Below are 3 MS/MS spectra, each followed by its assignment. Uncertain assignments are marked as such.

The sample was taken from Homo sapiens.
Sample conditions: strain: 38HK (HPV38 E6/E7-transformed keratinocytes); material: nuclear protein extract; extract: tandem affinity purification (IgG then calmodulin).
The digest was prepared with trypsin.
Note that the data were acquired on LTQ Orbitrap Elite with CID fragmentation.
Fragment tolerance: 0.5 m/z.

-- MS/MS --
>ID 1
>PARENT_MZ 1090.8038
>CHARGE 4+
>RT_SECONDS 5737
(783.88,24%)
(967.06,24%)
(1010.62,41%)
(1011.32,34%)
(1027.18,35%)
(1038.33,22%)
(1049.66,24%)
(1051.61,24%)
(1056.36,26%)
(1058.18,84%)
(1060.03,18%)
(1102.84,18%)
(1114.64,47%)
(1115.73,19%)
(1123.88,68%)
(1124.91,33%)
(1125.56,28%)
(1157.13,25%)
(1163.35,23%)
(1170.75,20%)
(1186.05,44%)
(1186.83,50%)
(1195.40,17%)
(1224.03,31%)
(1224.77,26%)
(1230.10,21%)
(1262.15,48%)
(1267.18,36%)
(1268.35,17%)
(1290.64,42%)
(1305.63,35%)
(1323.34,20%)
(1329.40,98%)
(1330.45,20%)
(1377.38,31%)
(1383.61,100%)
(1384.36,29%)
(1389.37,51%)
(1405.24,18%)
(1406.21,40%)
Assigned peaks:
| m/z | ion |
|---|---|
| 1102.84 | y10 |
| 967.06 | y17++ |
| 1010.62 | y18++ +S |
| 1123.88 | y20++ +IL |
| 1389.37 | y25++ |
| 1224.03 | y33+++ |
| 1267.18 | y34+++ +E |
| 1383.61 | y37+++ +YDA |
| 1058.18 | b19++ |
| 1011.32 | b27+++ |
| 1125.56 | b30+++ +NLD |
Candidate: VLYDAEISQIHQSVTDTN[+0.9840]VILSMDNSRNLDLDSIIAEVK (long shot) / VLYDAEISQ[+0.9840]IHQSVTDTNVILSMDNSRNLDLDSIIAEVK (long shot) / VLYDAEISQIHQ[+0.9840]SVTDTNVILSMDNSRNLDLDSIIAEVK (long shot) / VLYDAEISQIHQSVTDTNVILSMDNSRNLDLDSIIAEVK as its M+1 isotope (long shot)
Measured neutral mass: 4359.186 Da

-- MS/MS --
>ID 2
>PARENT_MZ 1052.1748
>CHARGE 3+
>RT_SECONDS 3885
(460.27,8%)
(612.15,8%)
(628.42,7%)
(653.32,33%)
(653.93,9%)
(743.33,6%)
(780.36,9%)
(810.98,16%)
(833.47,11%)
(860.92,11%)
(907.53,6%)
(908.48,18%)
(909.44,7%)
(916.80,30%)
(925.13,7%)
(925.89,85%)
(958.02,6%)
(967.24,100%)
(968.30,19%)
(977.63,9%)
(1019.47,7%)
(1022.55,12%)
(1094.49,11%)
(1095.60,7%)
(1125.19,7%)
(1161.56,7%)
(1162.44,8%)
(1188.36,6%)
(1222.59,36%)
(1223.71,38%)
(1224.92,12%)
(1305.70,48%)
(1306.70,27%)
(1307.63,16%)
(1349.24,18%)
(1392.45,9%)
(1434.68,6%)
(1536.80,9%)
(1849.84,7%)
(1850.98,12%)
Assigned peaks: no assignments
Candidate: unknown
Measured neutral mass: 3153.503 Da

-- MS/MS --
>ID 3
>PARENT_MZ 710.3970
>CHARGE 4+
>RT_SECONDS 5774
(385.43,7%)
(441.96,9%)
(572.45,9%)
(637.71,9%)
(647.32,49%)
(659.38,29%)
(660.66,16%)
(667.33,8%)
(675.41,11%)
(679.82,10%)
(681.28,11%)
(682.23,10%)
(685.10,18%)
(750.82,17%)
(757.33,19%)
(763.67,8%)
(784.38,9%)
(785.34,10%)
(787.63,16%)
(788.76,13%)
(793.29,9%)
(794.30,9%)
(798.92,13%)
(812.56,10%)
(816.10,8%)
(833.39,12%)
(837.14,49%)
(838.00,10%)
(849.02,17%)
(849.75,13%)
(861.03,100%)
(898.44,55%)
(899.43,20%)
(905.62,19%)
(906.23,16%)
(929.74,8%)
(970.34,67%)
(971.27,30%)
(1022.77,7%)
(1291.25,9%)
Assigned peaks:
| m/z | ion |
|---|---|
| 572.45 | y5 |
| 659.38 | y6 +S |
| 787.63 | y7 +Q |
| 849.02 | b14++ |
| 905.62 | b15++ +I |
| 970.34 | b16++ +E |
| 647.32 | b16+++ |
| 837.14 | b21+++ |
| 898.44 | b23+++ +AL |
| 385.43 | y7-H2O++ |
Candidate: [+57.0215]-SEITELRRNVQALEIELQSQLALK (long shot) / SEITE[+57.0215]LRRNVQALEIELQSQLALK (long shot) / SE[+57.0215]ITELRRNVQALEIELQSQLALK (long shot)
Same sequence; the site is what is uncertain.
Measured neutral mass: 2837.559 Da